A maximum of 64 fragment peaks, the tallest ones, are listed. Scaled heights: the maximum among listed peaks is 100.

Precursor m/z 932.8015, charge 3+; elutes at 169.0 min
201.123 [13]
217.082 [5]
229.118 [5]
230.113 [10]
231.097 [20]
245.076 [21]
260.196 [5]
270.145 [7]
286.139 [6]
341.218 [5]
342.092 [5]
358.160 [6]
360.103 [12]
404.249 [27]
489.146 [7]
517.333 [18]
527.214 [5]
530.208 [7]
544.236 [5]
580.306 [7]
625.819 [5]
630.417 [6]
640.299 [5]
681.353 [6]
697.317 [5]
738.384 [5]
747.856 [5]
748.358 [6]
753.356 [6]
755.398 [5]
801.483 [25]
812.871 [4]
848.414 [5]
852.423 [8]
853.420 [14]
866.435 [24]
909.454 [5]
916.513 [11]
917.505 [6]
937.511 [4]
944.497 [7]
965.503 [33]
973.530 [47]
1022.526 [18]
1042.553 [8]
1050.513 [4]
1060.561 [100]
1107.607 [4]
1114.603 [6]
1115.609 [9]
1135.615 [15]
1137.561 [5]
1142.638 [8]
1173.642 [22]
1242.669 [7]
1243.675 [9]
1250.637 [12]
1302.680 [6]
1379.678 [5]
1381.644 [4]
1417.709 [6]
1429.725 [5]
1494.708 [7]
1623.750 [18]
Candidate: ISLEHTGQVGLDEDEISGDGNLLGSIK
Confidence: 0.99
Runners-up: none
Modified residues: none
Theoretical neutral mass: 2795.3825 Da
Bond coverage: 20 of 26
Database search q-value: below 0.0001
Organism: Danio rerio
Peaks accounted for:
  201.123 b2
  217.082 int DE-CO
  229.118 int LD
  245.076 int DE
  260.196 y2
  286.139 int GLD
  341.218 int NLL
  342.092 int DED-H2O
  358.160 int LDE
  360.103 int DED
  404.249 y4
  489.146 int DEDE
  517.333 y5
  580.306 b5
  625.819 b12 2+
  630.417 y6
  681.353 b6
  738.384 b7
  747.856 b14 2+
  748.358 b14 2+ 13C
  801.483 y8
  866.435 b8
  916.513 y9
  937.511 a9
  965.503 b9
  973.530 y10
  1022.526 b10
  1042.553 y11-H2O
  1060.561 y11
  1107.607 a11
  1135.615 b11
  1173.642 y12
  1250.637 b12
  1302.680 y13
  1379.678 b13
  1417.709 y14
  1494.708 b14
  1623.750 b15

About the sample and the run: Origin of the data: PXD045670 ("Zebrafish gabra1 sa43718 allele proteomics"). Taxon: Danio rerio. Conditions of this sample: material: whole brain homogenate. Protein cleavage by trypsin. The instrument in this experiment was Q Exactive.